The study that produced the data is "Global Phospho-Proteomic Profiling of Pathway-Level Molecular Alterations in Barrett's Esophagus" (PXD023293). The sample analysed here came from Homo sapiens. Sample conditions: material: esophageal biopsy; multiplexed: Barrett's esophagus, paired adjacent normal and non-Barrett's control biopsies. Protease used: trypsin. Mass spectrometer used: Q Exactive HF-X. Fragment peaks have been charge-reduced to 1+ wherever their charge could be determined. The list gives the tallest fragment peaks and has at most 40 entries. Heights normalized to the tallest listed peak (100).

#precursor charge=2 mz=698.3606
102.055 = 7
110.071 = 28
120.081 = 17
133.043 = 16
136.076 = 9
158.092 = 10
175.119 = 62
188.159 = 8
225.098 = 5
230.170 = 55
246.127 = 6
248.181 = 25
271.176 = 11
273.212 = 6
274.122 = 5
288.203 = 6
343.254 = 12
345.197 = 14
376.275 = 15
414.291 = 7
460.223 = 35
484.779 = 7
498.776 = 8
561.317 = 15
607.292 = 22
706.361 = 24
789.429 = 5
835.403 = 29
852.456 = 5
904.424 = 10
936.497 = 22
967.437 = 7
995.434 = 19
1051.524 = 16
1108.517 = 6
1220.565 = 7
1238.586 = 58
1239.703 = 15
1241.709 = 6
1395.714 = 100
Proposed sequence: (+229.16)-DDFVEC(+57.02)LLR 99%
Elemental formula: C58[13C]4H99N14[15N]O19S; Explained intensity: 69%; Cleavages seen: 8 of 8; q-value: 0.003; Species: Homo sapiens
Fragment assignments: 175.119 (y1); 288.203 (y2); 561.317 (y4); 789.429 (y6); 936.497 (y7); 1051.524 (y8); 345.197 (b1); 460.223 (b2); 607.292 (b3); 706.361 (b4); 835.403 (b5); 995.434 (b6); 1108.517 (b7); 158.092 (y1-NH3); 271.176 (y2-NH3); 967.437 (a6); 1395.714 (precursor); 246.127 (C(+57.02)L-CO internal); 274.122 (C(+57.02)L internal); 102.055 (imm. E); 120.081 (imm. F); 133.043 (imm. C(cam)); 230.170 (whole tag)